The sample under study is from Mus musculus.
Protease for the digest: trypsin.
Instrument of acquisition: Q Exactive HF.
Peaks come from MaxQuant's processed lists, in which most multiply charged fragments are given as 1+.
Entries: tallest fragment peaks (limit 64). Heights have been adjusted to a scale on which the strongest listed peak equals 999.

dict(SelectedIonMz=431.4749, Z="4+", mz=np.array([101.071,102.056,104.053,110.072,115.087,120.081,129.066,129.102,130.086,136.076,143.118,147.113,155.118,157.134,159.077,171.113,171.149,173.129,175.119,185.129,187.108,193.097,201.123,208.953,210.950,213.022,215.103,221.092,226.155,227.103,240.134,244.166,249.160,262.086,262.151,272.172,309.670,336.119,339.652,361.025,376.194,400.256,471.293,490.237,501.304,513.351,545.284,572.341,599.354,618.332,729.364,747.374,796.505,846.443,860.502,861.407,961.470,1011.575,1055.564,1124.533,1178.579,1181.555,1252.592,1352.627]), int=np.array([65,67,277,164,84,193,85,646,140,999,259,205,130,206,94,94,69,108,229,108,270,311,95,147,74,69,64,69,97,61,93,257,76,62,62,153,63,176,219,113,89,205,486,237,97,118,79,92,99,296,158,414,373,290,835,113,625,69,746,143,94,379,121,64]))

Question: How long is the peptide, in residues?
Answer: The peptide has 16 residues.

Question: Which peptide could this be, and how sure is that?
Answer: KSLAAAGYDVEKNNSR, probability 99%

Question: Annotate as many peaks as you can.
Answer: {"175.12": "y1", "262.15": "y2", "376.19": "y3", "490.24": "y4", "618.33": "y5", "309.67": "y5 2+", "747.37": "y6", "846.44": "y7", "961.47": "y8", "1124.53": "y9", "1181.56": "y10", "1252.59": "y11", "400.26": "b4", "471.29": "b5", "599.35": "b7", "729.36": "y6-H2O", "336.12": "int(GYD)", "102.06": "immonium E", "136.08": "immonium Y"}

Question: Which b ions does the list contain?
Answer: b4, b5 and b7.